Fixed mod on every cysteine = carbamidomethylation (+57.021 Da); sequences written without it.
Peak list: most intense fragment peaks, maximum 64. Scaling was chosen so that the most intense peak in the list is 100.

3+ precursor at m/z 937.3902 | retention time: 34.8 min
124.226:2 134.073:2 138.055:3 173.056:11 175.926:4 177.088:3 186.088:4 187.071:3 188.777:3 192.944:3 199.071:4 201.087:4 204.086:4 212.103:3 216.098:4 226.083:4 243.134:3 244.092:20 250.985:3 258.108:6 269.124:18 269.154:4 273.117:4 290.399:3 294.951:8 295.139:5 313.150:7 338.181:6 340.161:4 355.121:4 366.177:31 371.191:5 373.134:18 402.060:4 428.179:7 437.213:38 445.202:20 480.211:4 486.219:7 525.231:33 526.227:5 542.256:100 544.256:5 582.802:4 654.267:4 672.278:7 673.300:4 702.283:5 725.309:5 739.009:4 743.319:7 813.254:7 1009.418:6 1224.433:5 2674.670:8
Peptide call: DGAELGEAGGSTPNTVTM[Oxidation]EM[Oxidation]QCPPGNAS, 0.90
Modified residues: oxidation on M18 and oxidation on M20 | Formula: C110H176N32O48S3 | Calculated monoisotopic mass: 2809.1477 Da | Bond coverage: 10 of 27 | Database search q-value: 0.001 | Protein match: Mas-related G-protein coupled receptor member F (MRGPRF, Q96AM1) | Location: 316-343 | Precursor neutral mass: 2809.149 Da | Order not shown by the fragments: D1-G2, G6-E7, G9-Q21, P24-N26, A27-S28
Ions assigned:
124.226 2 ?
134.073 2 ?
138.055 3 ?
173.056 11 b(2)
175.926 4 ?
177.088 3 y(2)
186.088 4 internal NA
187.071 3 internal GE
188.777 3 ?
192.944 3 ?
199.071 4 ?
201.087 4 internal AE
204.086 4 ?
212.103 3 internal PN
216.098 4 a(3)
226.083 4 b(3)-H2O
243.134 3 internal EL
244.092 20 b(3)
250.985 3 ?
258.108 6 internal GAE
269.124 18 internal PGN
269.154 4 ?
273.117 4 y(3)-H2O
290.399 3 ?
294.951 8 ?
295.139 5 internal TPN-H2O
313.150 7 internal TPN
338.181 6 ?
340.161 4 internal PGNA
355.121 4 b(4)-H2O
366.177 31 internal PPGN
371.191 5 internal GAEL
373.134 18 b(4)
402.060 4 ?
428.179 7 y(5)-NH3
437.213 38 internal PPGNA
445.202 20 y(5)
480.211 4 ?
486.219 7 b(5)
525.231 33 b(6)-H2O
526.227 5 ?
542.256 100 y(6)
544.256 5 ?
582.802 4 ?
654.267 4 b(7)-H2O
672.278 7 b(7)
673.300 4 ?
702.283 5 y(7)
725.309 5 b(8)-H2O
739.009 4 ?
743.319 7 b(8)
813.254 7 ?
1009.418 6 ?
1224.433 5 ?
2674.670 8 ?

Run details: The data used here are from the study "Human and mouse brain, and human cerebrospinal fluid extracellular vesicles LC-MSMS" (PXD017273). The study covers Homo sapiens and Mus musculus. Experimental condition: material: cerebrospinal fluid extracellular vesicles; extract: phosphatidylserine affinity capture (MagCapture), in-gel digestion. Proteolysis was carried out with trypsin. Note that the data were acquired on Q Exactive HF with HCD fragmentation.